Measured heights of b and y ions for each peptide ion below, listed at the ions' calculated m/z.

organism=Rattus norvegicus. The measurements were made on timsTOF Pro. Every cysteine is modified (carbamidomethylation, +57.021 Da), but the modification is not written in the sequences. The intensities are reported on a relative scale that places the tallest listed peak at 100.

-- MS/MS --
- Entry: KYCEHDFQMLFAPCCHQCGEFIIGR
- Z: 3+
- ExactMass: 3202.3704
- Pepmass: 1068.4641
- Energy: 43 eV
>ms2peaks
452.196|100 = b3
605.377|52 = y5
718.298|27 = b5
817.355|70 = y13(2+)
833.325|76 = b6
951.472|55 = y8
1079.530|71 = y9
1186.034|91 = y19(2+)
1515.137|10 = b24(2+)
1570.682|14 = b12

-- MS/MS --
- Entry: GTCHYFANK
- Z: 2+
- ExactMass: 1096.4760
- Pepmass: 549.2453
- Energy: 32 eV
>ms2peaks
261.156|29 = y2
319.107|32 = b3
332.193|40 = y3
456.166|22 = b4
479.261|13 = y4
619.229|100 = b5
642.325|82 = y5
766.298|9 = b6
779.383|65 = y6
837.335|36 = b7
939.414|34 = y7
951.378|36 = b8
1040.462|21 = y8

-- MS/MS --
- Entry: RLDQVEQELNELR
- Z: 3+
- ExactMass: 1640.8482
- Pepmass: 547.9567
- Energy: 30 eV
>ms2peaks
288.203|34 = y2
385.219|38 = b3
513.278|100 = b4
531.289|38 = y4
612.346|32 = b5
741.389|43 = b6
773.415|37 = y6
869.448|31 = b7
901.474|14 = y7
998.490|40 = b8

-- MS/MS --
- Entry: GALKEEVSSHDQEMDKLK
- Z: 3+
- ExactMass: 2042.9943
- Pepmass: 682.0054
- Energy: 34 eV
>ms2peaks
370.245|72 = b4
388.292|35 = y3
499.287|100 = b5
519.764|16 = b10(2+)
572.277|87 = y9(2+)
577.278|48 = b11(2+)
628.330|40 = b6
705.828|49 = b13(2+)
708.843|54 = y12(2+)
727.398|44 = b7
763.402|24 = y6
771.349|52 = b14(2+)
773.364|25 = y13(2+)
828.862|52 = b15(2+)
837.886|49 = y14(2+)
891.460|70 = y7
892.910|94 = b16(2+)
901.463|40 = b9
901.933|57 = y15(2+)
949.452|43 = b17(2+)
958.475|56 = y16(2+)
1006.487|47 = y8

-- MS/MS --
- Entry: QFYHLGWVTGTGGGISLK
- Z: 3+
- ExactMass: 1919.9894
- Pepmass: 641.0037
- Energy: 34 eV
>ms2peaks
260.197|43 = y2
366.716|100 = y8(2+)
445.751|68 = y10(2+)
460.313|73 = y4
574.356|20 = y6
576.257|51 = b4
595.293|45 = b10(2+)
631.377|92 = y7
689.341|26 = b5
732.425|89 = y8
741.907|100 = y15(2+)
746.362|43 = b6
789.446|85 = y9
890.494|34 = y10
932.441|9 = b7
989.563|56 = y11
1031.510|39 = b8